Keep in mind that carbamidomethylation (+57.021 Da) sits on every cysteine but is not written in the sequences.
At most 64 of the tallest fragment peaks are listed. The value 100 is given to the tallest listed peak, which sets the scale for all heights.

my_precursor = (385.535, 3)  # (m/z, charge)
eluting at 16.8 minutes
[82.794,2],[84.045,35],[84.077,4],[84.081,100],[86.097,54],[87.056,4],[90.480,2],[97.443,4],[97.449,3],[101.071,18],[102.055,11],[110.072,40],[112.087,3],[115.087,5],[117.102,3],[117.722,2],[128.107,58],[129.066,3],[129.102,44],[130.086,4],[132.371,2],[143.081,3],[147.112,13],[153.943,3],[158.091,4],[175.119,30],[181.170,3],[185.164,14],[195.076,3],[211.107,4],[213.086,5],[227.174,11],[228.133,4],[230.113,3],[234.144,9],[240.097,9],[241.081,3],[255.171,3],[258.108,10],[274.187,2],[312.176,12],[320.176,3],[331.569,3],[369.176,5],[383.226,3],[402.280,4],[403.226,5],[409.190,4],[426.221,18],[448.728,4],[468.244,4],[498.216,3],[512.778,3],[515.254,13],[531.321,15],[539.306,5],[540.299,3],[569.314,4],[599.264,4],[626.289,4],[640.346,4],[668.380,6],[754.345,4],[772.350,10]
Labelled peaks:
- immonium E-H2O, 84.045
- immonium K-NH3, 84.081
- immonium L/I, 86.097
- immonium N, 87.056
- a1, 101.071
- immonium E, 102.055
- immonium H, 110.072
- immonium R-NH3, 112.087
- y1-NH3, 158.091
- y1, 175.119
- a2, 230.113
- b2-H2O, 240.097
- b2-NH3, 241.081
- b2, 258.108
- y2, 312.176
- b3-NH3, 369.176
- y3-NH3, 409.190
- y3, 426.221
- b4-NH3, 498.216
- b4, 515.254
- y4, 539.306
- b5-NH3, 599.264
- y5, 640.346
Rank 1: QEKETLNHR, probability 0.99
Calculated mass: 1153.5840 Da
Source protein: Unconventional myosin-Va (Myo5a, Q99104)
Observed mass: 1153.583 Da
Order taken from the database: Q1-E2, K3-E4

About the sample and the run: The sample was obtained from Mus musculus. Peptides were produced with trypsin as the protease. Fragmentation: HCD; instrument: Q Exactive Plus.